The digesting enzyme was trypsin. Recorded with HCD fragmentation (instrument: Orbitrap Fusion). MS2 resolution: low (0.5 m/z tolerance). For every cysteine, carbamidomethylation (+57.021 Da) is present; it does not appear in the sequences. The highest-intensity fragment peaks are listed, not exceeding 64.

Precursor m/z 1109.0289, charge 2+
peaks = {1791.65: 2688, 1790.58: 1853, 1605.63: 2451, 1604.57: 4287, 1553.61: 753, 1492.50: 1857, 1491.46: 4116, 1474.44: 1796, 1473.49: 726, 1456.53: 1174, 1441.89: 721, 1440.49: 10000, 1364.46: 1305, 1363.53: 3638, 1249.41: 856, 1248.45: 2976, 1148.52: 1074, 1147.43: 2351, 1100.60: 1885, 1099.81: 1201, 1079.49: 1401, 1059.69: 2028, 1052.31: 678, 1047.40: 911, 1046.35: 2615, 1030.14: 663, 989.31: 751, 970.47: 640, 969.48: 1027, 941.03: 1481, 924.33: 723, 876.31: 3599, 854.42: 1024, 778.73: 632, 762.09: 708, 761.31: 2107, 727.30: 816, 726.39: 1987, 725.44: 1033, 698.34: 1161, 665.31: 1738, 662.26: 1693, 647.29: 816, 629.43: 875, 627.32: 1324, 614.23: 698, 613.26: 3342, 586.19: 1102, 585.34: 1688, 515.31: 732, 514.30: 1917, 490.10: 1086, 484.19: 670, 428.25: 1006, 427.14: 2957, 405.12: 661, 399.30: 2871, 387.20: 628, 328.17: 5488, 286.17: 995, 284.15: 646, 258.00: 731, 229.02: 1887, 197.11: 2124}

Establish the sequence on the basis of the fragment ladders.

The precursor has m/z 1109.0289 and charge 2+, which gives a neutral mass of 2216.043 Da.

From a start of water plus a proton (19.018), the y ions read from the C-terminal end:
y? 490.10: +471.08 = a gap that this step does not resolve
y? 662.26: +172.16 = a gap that could be A + T, or D + G
y? 761.31: +99.05 = V
y? 876.31: +115.00 = D
y? 989.31: +113.00 = L/I
y? 1046.35: +57.04 = G
y? 1147.43: +101.08 = T
y? 1248.45: +101.02 = T
y? 1363.53: +115.08 = D
y? 1491.46: +127.93 = K/Q
y? 1604.57: +113.11 = L/I
From the last y ion to the whole peptide (MH+): 612.48 = a gap that this step does not resolve

b-ion series, N-terminus onward, starting at 1.007 (a proton):
b2 197.11: +196.10 = a gap that could be P + V
b3 328.17: +131.06 = M
b4 427.14: +98.97 = V
b5 613.26: +186.12 = W
b6 726.39: +113.13 = L/I
b7 854.42: +128.03 = K/Q
b8 969.48: +115.06 = D
b? 1456.53: +487.05 = a gap that this step does not resolve

Sequence with mass gaps: (196.10 Da)MVWL(K/Q)DTTGLDV(172.16 Da)(471.08 Da). Read L as L or I.

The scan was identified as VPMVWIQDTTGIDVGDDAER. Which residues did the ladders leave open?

196.10 Da is VP, whose residues add up to 196.121.
172.16 Da is GD, whose residues add up to 172.048.
471.08 Da is DAER, whose residues add up to 471.208.
Peptide mass: 2216.042 Da (calculated).

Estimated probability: 0.99
Assigned peaks:
m/z 197.11: b2
m/z 286.17: y2-H2O
m/z 328.17: b3
m/z 427.14: b4
m/z 428.25: b4 iso1
m/z 490.10: y4
m/z 585.34: a5
m/z 613.26: b5
m/z 614.23: b5 iso1
m/z 662.26: y6
m/z 698.34: a6
m/z 726.39: b6
m/z 727.30: b6 iso1
m/z 761.31: y7
m/z 854.42: b7
m/z 876.31: y8
m/z 969.48: b8
m/z 970.47: b8 iso1
m/z 989.31: y9
m/z 1046.35: y10
m/z 1047.40: y10 iso1
m/z 1052.31: b9-H2O
m/z 1059.69: y19^2
m/z 1099.81: precursor-H2O^2
m/z 1147.43: y11
m/z 1148.52: y11 iso1
m/z 1248.45: y12
m/z 1249.41: y12 iso1
m/z 1363.53: y13
m/z 1364.46: y13 iso1
m/z 1456.53: b13
m/z 1473.49: y14-H2O
m/z 1491.46: y14
m/z 1492.50: y14 iso1
m/z 1604.57: y15
m/z 1605.63: y15 iso1